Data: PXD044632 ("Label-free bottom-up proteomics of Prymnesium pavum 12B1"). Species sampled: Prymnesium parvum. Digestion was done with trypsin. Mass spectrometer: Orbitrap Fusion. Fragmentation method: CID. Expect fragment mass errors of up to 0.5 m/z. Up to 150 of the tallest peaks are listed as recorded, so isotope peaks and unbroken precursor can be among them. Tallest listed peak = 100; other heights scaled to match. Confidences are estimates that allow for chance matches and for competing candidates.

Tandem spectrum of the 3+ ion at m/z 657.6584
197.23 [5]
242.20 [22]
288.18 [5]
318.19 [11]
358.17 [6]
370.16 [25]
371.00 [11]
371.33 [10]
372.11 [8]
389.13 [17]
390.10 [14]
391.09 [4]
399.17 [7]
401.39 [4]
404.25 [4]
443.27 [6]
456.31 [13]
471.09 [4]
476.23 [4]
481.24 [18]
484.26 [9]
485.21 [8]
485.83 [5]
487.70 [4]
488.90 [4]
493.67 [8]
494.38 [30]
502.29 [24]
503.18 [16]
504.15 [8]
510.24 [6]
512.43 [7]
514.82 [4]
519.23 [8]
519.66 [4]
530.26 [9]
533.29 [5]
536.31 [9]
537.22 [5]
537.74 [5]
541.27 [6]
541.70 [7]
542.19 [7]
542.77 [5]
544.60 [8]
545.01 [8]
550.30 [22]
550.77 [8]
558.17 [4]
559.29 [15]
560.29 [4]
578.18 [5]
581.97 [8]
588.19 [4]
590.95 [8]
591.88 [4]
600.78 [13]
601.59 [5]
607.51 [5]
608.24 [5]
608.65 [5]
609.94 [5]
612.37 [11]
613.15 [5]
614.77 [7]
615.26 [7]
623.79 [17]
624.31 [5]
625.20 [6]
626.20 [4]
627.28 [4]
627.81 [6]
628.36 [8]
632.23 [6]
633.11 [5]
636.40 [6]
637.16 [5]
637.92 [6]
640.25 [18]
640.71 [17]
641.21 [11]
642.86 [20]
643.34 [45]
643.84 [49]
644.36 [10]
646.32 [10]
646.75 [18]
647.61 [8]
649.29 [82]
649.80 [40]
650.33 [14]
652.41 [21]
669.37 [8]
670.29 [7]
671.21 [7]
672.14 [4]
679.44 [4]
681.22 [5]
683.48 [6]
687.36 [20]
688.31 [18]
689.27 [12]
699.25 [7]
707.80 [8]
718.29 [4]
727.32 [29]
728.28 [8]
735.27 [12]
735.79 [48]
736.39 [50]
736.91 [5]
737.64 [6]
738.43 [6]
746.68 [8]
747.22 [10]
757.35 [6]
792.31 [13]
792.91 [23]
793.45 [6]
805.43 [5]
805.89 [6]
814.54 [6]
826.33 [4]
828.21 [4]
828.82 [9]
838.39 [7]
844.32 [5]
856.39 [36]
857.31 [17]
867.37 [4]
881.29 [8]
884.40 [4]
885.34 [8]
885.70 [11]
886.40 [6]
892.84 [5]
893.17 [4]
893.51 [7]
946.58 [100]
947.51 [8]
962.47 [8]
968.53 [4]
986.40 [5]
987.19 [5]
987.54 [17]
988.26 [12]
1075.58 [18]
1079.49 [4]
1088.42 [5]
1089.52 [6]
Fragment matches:
- 389.13: b3
- 494.38: y9++
- 502.29: b4
- 510.24: y4
- 530.26: y10++
- 559.29: b5
- 560.29: b5 13C
- 643.34: y12++
- 687.36: b6
- 735.79: y14++
- 792.31: y15++
- 987.54: y9
Peptide call: DSWLGQPEAPSPVPHPTR
Certainty: very likely, 90%
PTMs: none
Molecular formula: C88H131N25O27
Error: -5.7 ppm
Bonds covered: 7 of 17
From protein: UDP-glucose 6-dehydrogenase (AB1Y20_010928, A0AB34IPW3)
Protein positions: 8-25
Neutral mass: 1969.953 Da
Order taken from the database: D1-W3, P7-E8, P10-P14, H15-R18